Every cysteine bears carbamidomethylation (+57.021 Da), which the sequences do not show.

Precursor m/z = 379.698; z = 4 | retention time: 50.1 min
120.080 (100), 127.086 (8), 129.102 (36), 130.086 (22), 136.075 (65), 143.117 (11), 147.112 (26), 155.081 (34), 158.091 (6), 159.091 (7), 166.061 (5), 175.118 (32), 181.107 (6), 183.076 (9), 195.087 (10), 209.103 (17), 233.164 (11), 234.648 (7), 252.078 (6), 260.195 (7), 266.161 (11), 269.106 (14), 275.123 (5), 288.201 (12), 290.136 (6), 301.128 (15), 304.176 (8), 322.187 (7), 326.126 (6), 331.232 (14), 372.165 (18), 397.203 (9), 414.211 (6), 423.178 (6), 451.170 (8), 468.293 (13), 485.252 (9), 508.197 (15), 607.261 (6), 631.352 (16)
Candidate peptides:
1. EAMHGVFLYHAIK: 0.90
Monoisotopic mass: 1514.7704 Da | Share of listed intensity explained: 70% | Backbone bonds with an ion: 5 of 12 | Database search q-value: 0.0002 | From protein: Methionine synthase (Mtr, A6H5Y3) | Residues: 580-592 | Species: Mus musculus | Precursor neutral mass: 1514.763 Da | Residues whose order the peaks leave open: E1-L8
Labelled peaks: 120.08 imm(F), 129.10 y1-18, 130.09 y1-17, 136.08 imm(Y), 147.11 y1, 181.11 internal HA-28, 183.08 b2-18, 195.09 internal HG, 209.10 internal HA, 234.65 y4^2+, 260.20 y2, 269.11 internal MH, 301.13 internal YH, 322.19 internal HAI, 326.13 internal MHG, 331.23 y3, 372.17 internal YHA, 414.21 internal LYH, 451.17 b4-18, 468.29 y4, 508.20 b5-18, 607.26 b6-18, 631.35 y5

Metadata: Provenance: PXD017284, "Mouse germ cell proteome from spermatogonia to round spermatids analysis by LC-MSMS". Sample: Mus musculus. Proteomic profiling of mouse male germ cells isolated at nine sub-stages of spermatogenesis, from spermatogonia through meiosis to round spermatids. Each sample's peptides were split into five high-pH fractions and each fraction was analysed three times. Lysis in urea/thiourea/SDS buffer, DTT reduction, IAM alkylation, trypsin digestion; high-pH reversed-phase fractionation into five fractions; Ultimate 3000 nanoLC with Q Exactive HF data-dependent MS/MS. The sample: material: male germ cells; fraction: fraction 4. Cleavage enzyme: trypsin. Mass spectrometer Q Exactive HF, fragmentation HCD.